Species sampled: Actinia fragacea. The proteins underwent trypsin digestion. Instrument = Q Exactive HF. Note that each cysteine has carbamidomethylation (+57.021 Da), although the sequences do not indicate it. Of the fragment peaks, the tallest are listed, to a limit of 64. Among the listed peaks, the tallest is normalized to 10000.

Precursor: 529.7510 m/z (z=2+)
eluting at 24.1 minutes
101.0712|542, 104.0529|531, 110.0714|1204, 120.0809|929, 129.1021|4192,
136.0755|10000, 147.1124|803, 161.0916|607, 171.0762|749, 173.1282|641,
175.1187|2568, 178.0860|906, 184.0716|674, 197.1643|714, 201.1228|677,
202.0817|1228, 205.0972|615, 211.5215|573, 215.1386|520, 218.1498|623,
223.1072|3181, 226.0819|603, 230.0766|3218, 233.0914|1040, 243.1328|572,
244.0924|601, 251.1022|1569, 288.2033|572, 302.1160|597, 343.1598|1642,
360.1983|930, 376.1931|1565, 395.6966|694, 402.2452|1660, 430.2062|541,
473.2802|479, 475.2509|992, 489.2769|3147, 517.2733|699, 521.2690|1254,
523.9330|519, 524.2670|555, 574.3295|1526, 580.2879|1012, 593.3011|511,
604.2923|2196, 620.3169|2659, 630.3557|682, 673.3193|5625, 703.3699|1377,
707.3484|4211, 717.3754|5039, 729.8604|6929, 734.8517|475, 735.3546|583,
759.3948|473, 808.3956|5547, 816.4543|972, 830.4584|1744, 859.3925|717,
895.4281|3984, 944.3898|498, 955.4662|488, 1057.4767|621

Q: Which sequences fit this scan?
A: YSTSMINSR, near certain

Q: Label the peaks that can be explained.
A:
- y1, 175.1187
- y3, 376.1931
- y4, 489.2769
- y5, 620.3169
- y6, 707.3484
- y7, 808.3956
- y8, 895.4281
- b2, 251.1022
- y7-H2O 2+, 395.6966
- b2-H2O, 233.0914
- a2, 223.1072
- imm. M, 104.0529
- imm. Y, 136.0755
Likely also present: NDILEEQAK [z=2] - y1 147.1124, y2 218.1498, b2 230.0766, b3 343.1598, y4 475.2509, y5 604.2923, y6 717.3754, y7 830.4584